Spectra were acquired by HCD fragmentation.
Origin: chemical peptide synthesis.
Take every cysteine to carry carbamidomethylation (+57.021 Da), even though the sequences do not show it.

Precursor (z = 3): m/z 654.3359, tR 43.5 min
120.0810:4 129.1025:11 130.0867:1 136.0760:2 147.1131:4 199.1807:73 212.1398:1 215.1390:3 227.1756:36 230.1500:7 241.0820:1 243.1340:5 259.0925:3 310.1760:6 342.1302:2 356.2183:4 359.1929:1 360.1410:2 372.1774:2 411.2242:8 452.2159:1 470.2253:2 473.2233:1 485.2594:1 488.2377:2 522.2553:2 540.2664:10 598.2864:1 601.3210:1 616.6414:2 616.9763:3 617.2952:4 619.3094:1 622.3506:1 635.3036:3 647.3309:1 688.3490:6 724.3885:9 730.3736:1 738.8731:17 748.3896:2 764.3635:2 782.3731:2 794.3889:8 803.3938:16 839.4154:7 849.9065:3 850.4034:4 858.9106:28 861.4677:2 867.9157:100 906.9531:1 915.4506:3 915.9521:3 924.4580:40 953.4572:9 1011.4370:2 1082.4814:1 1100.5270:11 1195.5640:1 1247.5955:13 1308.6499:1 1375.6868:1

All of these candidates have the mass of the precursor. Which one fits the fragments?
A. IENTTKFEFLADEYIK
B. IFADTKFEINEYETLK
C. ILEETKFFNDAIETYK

The answer is C.

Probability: 0.99
Assigned peaks:
y1	147.1131
y2	310.1760
y3	411.2242
y4	540.2664
y6	724.3885
y7	839.4154
y8	953.4572
y9	1100.5270
y10	1247.5955
y11	1375.6868
y11²⁺	688.3490
y12²⁺	738.8731
y13²⁺	803.3938
y14²⁺	867.9157
y15²⁺	924.4580
y15³⁺	616.6414
b2	227.1756
b3	356.2183
b4	485.2594
b7	861.4677
b10²⁺	619.3094
b11	1308.6499
y1-H2O	129.1025
y1-NH3	130.0867
y4-H2O	522.2553
y13-H2O²⁺	794.3889
y14-H2O²⁺	858.9106
y15-H2O²⁺	915.4506
y15-NH3²⁺	915.9521
a2	199.1807
internal TK-H2O	212.1398
internal LE-CO	215.1390
internal TK	230.1500
internal EE-H2O	241.0820
internal LE	243.1340
internal EE	259.0925
internal EET-H2O	342.1302
internal ETK	359.1929
internal EET	360.1410
internal LEE	372.1774
internal LEET	473.2233
internal EETK	488.2377
imm(F)	120.0810
imm(Y)	136.0760
y15³⁺ M+1	616.9763